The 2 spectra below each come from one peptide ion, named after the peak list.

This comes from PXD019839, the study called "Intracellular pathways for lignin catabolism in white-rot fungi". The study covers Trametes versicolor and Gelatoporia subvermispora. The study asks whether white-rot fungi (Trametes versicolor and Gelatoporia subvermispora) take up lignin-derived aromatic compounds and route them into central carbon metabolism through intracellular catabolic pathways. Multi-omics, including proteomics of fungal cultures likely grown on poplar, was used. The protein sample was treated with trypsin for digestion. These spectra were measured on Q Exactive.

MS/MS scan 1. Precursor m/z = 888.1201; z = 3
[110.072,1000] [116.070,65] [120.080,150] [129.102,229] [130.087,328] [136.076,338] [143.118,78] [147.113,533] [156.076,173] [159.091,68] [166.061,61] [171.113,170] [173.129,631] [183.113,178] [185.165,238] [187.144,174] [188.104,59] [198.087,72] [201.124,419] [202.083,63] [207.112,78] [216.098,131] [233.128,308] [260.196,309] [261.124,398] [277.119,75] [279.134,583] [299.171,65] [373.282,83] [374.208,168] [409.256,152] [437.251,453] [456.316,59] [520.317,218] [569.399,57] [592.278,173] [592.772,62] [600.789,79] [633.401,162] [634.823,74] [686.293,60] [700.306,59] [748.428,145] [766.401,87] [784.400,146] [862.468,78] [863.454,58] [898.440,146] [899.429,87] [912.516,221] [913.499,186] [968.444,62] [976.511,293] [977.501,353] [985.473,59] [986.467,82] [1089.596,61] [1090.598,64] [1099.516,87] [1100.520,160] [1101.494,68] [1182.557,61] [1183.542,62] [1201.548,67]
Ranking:
* SASKSIVHPSYNSNTLNNDIM[Oxidation]LIK (fairly confident)
Explained intensity: 46%; Source protein: Serine protease 1 (PRSS1, P00760); Residues: 89-112; Neutral mass: 2661.338 Da; Termini: one end was not made by the enzyme
Fragment annotation:
[110.072,1000][Imm-H] [116.070,65][n/a] [120.080,150][n/a] [129.102,229][y1-H2O] [130.087,328][y1-NH3] [136.076,338][Imm-Y] [143.118,78][n/a] [147.113,533][y1] [156.076,173][n/a] [159.091,68][n/a] [166.061,61][n/a] [171.113,170][n/a] [173.129,631][n/a] [183.113,178][n/a] [185.165,238][n/a] [187.144,174][y3^2+] [188.104,59][n/a] [198.087,72][n/a] [201.124,419][n/a] [202.083,63][n/a] [207.112,78][n/a] [216.098,131][n/a] [233.128,308][n/a] [260.196,309][y2] [261.124,398][n/a] [277.119,75][n/a] [279.134,583][n/a] [299.171,65][n/a] [373.282,83][y3] [374.208,168][b4] [409.256,152][n/a] [437.251,453][internal SIVH] [456.316,59][y4-CH4SO] [520.317,218][y4] [569.399,57][y5-CH4SO] [592.278,173][n/a] [592.772,62][n/a] [600.789,79][n/a] [633.401,162][y5] [634.823,74][n/a] [686.293,60][n/a] [700.306,59][n/a] [748.428,145][y6] [766.401,87][n/a] [784.400,146][n/a] [862.468,78][y7] [863.454,58][n/a] [898.440,146][n/a] [899.429,87][n/a] [912.516,221][y8-CH4SO] [913.499,186][n/a] [968.444,62][n/a] [976.511,293][y8] [977.501,353][b10-NH3] [985.473,59][n/a] [986.467,82][n/a] [1089.596,61][y9] [1090.598,64][y9 13C] [1099.516,87][n/a] [1100.520,160][n/a] [1101.494,68][n/a] [1182.557,61][n/a] [1183.542,62][n/a] [1201.548,67][n/a]

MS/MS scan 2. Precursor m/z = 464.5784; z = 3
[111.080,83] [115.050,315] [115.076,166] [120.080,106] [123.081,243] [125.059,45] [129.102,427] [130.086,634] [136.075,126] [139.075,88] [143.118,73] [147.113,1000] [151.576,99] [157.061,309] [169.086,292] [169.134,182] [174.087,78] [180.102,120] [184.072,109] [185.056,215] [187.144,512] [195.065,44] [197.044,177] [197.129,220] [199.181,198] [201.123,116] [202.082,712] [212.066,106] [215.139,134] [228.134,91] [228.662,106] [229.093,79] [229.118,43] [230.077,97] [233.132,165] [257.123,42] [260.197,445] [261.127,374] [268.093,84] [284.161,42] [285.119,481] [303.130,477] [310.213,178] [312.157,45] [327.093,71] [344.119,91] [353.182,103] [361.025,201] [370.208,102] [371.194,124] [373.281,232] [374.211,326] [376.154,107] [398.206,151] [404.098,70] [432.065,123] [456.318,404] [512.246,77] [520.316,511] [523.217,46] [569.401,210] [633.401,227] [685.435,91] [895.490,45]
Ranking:
* SNTLNNDIM[Oxidation]LIK (confident)
Explained intensity: 67%; Source protein: Serine protease 1 (PRSS1, P00760); Residues: 101-112; Neutral mass: 1390.713 Da; Termini: one end was not made by the enzyme
Fragment annotation:
[111.080,83][n/a] [115.050,315][n/a] [115.076,166][n/a] [120.080,106][n/a] [123.081,243][n/a] [125.059,45][n/a] [129.102,427][y1-H2O] [130.086,634][y1-NH3] [136.075,126][n/a] [139.075,88][n/a] [143.118,73][n/a] [147.113,1000][y1] [151.576,99][n/a] [157.061,309][n/a] [169.086,292][n/a] [169.134,182][n/a] [174.087,78][a2] [180.102,120][n/a] [184.072,109][b2-H2O] [185.056,215][b2-NH3] [187.144,512][y3^2+] [195.065,44][n/a] [197.044,177][n/a] [197.129,220][internal TL-H2O] [199.181,198][n/a] [201.123,116][internal DI-CO] [202.082,712][b2] [212.066,106][n/a] [215.139,134][internal TL] [228.134,91][internal LN] [228.662,106][n/a] [229.093,79][internal NN] [229.118,43][internal DI] [230.077,97][internal ND] [233.132,165][internal IM[Oxidation]-CO] [257.123,42][n/a] [260.197,445][y2] [261.127,374][internal IM[Oxidation]] [268.093,84][n/a] [284.161,42][n/a] [285.119,481][b3-H2O] [303.130,477][b3] [310.213,178][n/a] [312.157,45][n/a] [327.093,71][n/a] [344.119,91][internal NND] [353.182,103][n/a] [361.025,201][n/a] [370.208,102][n/a] [371.194,124][n/a] [373.281,232][y3] [374.211,326][internal IM[Oxidation]L] [376.154,107][internal DIM[Oxidation]] [398.206,151][b4-H2O] [404.098,70][n/a] [432.065,123][n/a] [456.318,404][y4-CH4SO] [512.246,77][b5-H2O] [520.316,511][y4] [523.217,46][n/a] [569.401,210][y5-CH4SO] [633.401,227][y5] [685.435,91][n/a] [895.490,45][n/a]